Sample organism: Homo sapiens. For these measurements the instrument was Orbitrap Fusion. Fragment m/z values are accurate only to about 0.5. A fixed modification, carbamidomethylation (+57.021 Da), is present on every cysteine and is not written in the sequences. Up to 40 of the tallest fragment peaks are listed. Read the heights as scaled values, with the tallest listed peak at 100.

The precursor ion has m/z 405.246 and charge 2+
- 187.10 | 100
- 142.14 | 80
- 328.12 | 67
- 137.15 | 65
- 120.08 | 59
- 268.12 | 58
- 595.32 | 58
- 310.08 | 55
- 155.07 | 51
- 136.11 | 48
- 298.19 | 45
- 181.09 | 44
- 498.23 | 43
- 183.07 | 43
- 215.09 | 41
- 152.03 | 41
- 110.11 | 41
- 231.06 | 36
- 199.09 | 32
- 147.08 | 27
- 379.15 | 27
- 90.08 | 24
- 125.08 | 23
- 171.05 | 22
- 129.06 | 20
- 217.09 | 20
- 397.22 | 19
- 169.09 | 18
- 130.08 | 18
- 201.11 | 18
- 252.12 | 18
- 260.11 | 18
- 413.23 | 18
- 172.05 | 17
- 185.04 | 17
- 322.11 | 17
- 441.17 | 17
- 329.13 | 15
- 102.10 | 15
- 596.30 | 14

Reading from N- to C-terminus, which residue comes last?
K = lysine.

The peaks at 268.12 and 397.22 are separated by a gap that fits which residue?
Peak-to-peak difference 129.10; matches glutamate (E), residue mass 129.04.

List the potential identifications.
LTPTELK[+8.0142]
Estimated confidence: very strong, 99%
Could also be: none found

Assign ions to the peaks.
137.15 is y1-H2O; 155.07 is y1; 187.10 is a2; 215.09 is b2; 268.12 is y2; 298.19 is y5++; 379.15 is y3-H2O; 397.22 is y3; 413.23 is b4; 498.23 is y4; 595.32 is y5; 596.30 is y5 M+1

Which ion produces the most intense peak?
m/z 187.10, ion a2, the first 2 residues (LT), charge 1+, minus CO.